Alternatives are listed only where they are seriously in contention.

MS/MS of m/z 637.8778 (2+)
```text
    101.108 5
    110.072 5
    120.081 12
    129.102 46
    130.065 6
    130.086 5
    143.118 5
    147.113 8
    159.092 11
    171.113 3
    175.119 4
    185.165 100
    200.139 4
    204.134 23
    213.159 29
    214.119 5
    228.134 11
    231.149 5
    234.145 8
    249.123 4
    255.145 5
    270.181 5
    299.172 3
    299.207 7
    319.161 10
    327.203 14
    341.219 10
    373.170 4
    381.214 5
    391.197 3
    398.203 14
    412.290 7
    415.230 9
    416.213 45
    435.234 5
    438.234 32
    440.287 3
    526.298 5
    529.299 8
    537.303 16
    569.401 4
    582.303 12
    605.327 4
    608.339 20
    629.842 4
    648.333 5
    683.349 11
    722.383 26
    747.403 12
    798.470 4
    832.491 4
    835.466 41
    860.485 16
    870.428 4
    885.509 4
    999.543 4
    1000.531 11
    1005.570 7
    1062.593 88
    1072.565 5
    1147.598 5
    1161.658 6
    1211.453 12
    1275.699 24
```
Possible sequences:
#1 LVGGIINAVGFSK - 0.99
Modifications: none; Chemical formula: C59H99N15O16; Explained intensity: 64%; Bond coverage: 12 of 12; Protein: Oxidoreductase protein family (NCAV_0570, A0A2K5AQ34); Taxon: Candidatus Nitrosocaldus; Observed mass: 1273.741 Da; Order taken from the database: none
Peak identities:
immonium K 101.108
immonium F 120.081
y1-H2O 129.102
y1-NH3 130.086
int GI-CO 143.118
y1 147.113
int GI 171.113
a2 185.165
int IN-CO 200.139
b2 213.159
int VGG 214.119
int IN 228.134
y2 234.145
b3 270.181
int INA 299.172
a4 299.207
b4 327.203
int IIN 341.219
y3 381.214
int VGFS 391.197
a5 412.290
y4 438.234
b5 440.287
y5 537.303
y6 608.339
y7 722.383
y8 835.466
y10 1005.570
y11 1062.593
y12 1161.658

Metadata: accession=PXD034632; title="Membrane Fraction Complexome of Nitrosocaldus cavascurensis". The material is from Candidatus Nitrosocaldus cavascurensis. The sample: material: cell membrane fraction; medium: freshwater medium with 1 mM ammonium chloride and 1 mM pyruvate; setting: bioreactor batch culture at 68 °C, pH 7.0; extract: n-dodecyl-beta-D-maltoside solubilized membrane proteins, blue-native PAGE gel bands. The digesting enzyme was trypsin. Acquisition instrument: Q Exactive HF. Fragments with a clear isotope pattern were recalculated as singly charged ions.